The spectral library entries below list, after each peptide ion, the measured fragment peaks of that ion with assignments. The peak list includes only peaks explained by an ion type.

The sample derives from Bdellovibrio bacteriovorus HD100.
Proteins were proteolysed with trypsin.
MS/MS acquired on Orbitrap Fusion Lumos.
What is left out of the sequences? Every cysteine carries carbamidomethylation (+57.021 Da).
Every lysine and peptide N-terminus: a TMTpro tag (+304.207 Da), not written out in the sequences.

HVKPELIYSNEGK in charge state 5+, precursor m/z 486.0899
136.075 [37] imm(Y),
221.640 [7] b1++,
226.163 [9] y1++,
227.102 [14] PE internal,
251.103 [5] YS internal,
254.674 [6] y2++,
305.214 [34] cleaved tag,
310.191 [5] y3-H2O++,
325.218 [14] b3+++,
340.185 [28] PEL internal,
400.584 [100] b5+++,
438.278 [87] b6+++,
451.319 [71] y1,
475.973 [24] b7+++,
508.340 [68] y2,
541.341 [9] b2,
600.371 [42] b5++,
619.375 [5] y3-H2O,
656.914 [46] b6++,
713.457 [35] b7++
Estimated confidence: 0.99